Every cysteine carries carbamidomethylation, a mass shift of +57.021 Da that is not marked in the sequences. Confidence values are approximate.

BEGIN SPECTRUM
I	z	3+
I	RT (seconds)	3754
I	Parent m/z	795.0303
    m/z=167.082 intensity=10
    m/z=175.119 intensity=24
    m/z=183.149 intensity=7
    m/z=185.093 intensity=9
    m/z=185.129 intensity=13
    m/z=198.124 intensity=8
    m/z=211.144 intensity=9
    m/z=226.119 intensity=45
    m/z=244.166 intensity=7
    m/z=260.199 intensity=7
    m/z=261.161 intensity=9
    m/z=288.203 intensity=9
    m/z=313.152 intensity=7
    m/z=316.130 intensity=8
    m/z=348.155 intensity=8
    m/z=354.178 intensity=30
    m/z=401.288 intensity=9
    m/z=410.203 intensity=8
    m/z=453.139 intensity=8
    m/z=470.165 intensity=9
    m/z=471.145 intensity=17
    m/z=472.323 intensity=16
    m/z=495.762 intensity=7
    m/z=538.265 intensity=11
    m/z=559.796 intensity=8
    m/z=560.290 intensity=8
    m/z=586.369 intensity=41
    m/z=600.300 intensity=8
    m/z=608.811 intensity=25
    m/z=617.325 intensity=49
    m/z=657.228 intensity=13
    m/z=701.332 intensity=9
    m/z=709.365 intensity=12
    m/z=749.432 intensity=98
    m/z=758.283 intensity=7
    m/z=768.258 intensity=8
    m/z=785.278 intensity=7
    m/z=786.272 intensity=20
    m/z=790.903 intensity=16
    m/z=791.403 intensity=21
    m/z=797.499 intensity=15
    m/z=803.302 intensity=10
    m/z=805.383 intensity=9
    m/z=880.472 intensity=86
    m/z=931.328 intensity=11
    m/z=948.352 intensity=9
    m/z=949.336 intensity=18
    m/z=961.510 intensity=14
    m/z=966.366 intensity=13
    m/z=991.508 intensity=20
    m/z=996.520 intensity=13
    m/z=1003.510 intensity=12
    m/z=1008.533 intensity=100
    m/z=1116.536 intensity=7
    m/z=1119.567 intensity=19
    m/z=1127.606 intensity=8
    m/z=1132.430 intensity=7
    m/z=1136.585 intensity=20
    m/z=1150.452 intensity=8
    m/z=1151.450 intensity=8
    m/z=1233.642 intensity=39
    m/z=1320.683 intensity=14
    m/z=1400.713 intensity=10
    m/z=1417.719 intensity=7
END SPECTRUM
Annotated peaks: 167.082 (int. PS-18), 175.119 (y1), 185.093 (int. PS), 185.129 (int. AL), 198.124 (int. PQ-28), 226.119 (int. PQ), 288.203 (y2), 313.152 (int. SPQ), 316.130 (int. WE), 348.155 (int. YPS), 354.178 (int. PQQ), 401.288 (y3), 410.203 (int. PSPQ), 470.165 (b6-18), 471.145 (b6-17), 472.323 (y4), 538.265 (int. PSPQQ), 560.290 (y9-17^2), 586.369 (y5), 608.811 (y10-17^2), 617.325 (y10^2), 657.228 (b7-17), 709.365 (y12^2), 749.432 (y6), 785.278 (b8-18), 786.272 (b8-17), 790.903 (y13^2), 791.403 (y13^2+i), 803.302 (b8), 880.472 (y7), 948.352 (b9-18), 949.336 (b9-17), 966.366 (b9), 991.508 (y8-17), 1008.533 (y8), 1119.567 (y9-17), 1132.430 (b11-18), 1136.585 (y9), 1150.452 (b11), 1151.450 (b11+i), 1233.642 (y10), 1320.683 (y11), 1400.713 (y12-17), 1417.719 (y12)
Peptide candidates: {"GSGDGNWEYPSPQQMYNALLR": "99%"}
Mods: none
Molecular formula: C104H151N29O34S
Calculated mass: 2382.0699 Da
Precursor mass error: -0.3 ppm
Backbone bonds with an ion: 13 of 20
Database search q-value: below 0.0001
Protein's organism: Gibberella zeae

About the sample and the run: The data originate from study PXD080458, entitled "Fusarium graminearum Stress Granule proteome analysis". Organism(s): Fusarium graminearum. Experimental condition: extract: stress granule-enriched fraction. Proteolytic enzyme: trypsin. The data come from Q Exactive.